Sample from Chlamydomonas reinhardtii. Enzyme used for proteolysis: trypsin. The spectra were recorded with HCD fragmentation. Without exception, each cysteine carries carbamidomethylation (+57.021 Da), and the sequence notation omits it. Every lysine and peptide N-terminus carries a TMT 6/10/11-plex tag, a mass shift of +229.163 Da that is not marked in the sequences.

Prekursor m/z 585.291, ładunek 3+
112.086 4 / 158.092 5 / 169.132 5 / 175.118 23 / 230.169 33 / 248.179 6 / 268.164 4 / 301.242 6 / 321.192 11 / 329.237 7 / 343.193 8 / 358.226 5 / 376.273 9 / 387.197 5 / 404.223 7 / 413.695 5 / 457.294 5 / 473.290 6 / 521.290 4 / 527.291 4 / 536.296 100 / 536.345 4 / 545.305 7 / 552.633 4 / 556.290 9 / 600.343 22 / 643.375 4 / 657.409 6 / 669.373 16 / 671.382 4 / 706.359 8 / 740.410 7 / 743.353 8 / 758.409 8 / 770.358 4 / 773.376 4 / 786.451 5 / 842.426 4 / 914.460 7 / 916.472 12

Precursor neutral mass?
1752.851 Da. Working: subtract the proton mass 1.00728 from the m/z, then multiply by 3.

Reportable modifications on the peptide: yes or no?
Yes, the following: phosphorylation on S3.

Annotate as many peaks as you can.
y1 +R 175.12
y4 +AAS 404.22
y6 +PV 600.34
y7 +A 671.38
y8 +S 758.41
y10 +SA 916.47
b1 +Q 358.23
y1-NH3 158.09
y4-NH3 387.20
b3-H3PO4 556.29
b4-H3PO4 669.37
b5-H3PO4 740.41
precursor-H3PO4 3+ 552.63
int(APV) 268.16
int(LASA) 343.19
immonium R-NH3 112.09
intact tag 230.17

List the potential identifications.
QES(+79.97)LASASAPVAASR, probability 90%